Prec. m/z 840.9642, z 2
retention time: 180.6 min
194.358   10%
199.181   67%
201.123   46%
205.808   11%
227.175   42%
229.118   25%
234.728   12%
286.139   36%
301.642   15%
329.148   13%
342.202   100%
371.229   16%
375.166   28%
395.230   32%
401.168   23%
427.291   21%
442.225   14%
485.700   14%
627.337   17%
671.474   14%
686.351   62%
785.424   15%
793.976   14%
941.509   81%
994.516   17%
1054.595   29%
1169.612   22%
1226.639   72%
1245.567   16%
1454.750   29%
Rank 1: LLDIGDIVGVSGFTFK 98%
PTMs: none
Formula: C79H125N17O23
Monoisotopic mass: 1679.9134 Da
Matched intensity: 77%
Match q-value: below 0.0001
From protein: Lysine--tRNA ligase (lysS, Q8KCM7)
Measured neutral mass: 1679.914 Da
Order not fixed by the main ion series: V8-G9, S11-F13, T14-K16
Fragment matches: 342.202 (b3); 941.509 (y9); 1226.639 (y12); 199.181 (a2); 686.351 (y6); 201.123 (int. LD-CO); 227.175 (b2); 286.139 (int. DIG); 395.230 (y3); 1054.595 (y10); 1454.750 (y14); 229.118 (int. LD); 401.168 (int. DIGD); 1169.612 (y11); 627.337 (b6); 785.424 (y7)

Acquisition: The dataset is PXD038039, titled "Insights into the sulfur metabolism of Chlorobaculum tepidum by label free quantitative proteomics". Material from Chlorobaculum tepidum TLS was analysed. Experimental condition: material: whole cell lysate; time: 40 hours post incubation. Enzyme used for proteolysis: trypsin. Frag. method: HCD.